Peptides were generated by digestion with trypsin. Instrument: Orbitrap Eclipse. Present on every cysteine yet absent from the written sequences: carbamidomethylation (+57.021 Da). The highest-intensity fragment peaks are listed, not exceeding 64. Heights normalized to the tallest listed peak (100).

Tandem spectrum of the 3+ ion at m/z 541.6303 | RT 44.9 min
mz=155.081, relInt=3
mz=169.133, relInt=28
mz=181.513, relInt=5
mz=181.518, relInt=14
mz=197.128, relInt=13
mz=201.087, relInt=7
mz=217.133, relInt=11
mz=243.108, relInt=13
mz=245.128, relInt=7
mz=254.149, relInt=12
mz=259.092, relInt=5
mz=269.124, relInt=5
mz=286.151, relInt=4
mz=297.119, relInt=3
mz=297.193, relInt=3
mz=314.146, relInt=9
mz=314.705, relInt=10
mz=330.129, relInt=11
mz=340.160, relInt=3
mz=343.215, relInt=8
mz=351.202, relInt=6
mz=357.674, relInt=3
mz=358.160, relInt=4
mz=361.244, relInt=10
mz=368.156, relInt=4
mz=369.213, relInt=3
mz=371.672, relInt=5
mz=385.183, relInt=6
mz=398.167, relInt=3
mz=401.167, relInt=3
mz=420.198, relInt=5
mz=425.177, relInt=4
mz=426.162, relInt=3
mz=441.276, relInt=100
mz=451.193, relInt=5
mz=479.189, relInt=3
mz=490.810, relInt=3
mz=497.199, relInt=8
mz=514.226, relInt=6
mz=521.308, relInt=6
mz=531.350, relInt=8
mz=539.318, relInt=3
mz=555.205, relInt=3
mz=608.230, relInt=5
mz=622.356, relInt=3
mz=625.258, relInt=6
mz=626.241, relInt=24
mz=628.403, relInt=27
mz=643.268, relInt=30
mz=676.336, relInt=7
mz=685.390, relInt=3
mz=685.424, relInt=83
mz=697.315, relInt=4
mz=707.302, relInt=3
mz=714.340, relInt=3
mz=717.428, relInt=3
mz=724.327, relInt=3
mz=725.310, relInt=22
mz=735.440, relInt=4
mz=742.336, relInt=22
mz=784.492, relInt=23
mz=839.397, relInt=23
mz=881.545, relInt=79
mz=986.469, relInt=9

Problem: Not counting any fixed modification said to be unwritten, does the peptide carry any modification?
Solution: None.

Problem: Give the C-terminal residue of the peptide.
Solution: Residue: lysine (K).

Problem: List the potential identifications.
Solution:
1. AGNAAEEVPVGPGITIK, probability 99%

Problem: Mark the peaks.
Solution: int(GP) = 155.081, int(VP-CO) = 169.133, int(VP) = 197.128, int(AE) = 201.087, b3+ = 243.108, int(PVG) = 254.149, int(EE) = 259.092, a4+ = 286.151, b4-NH3+ = 297.119, b4+ = 314.146, y6++ = 314.705, int(AEE) = 330.129, y7++ = 343.215, int(PVGP) = 351.202, int(EEV) = 358.160, y3+ = 361.244, b5-NH3+ = 368.156, int(PGIT) = 369.213, b5+ = 385.183, int(AAEE) = 401.167, y9++ = 441.276, y10++ = 490.810, b6-NH3+ = 497.199, b6+ = 514.226, int(PVGPGI) = 521.308, y5+ = 531.350, b7-H2O+ = 625.258, b7-NH3+ = 626.241, y6+ = 628.403, b7+ = 643.268, y7+ = 685.424, a8+ = 714.340, b8-H2O+ = 724.327, b8-NH3+ = 725.310, b8+ = 742.336, y8+ = 784.492, y9+ = 881.545

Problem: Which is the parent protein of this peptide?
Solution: TOG domain-containing protein (CHLRE_10g444400v5, A0A2K3DAQ4), residues 426 to 442.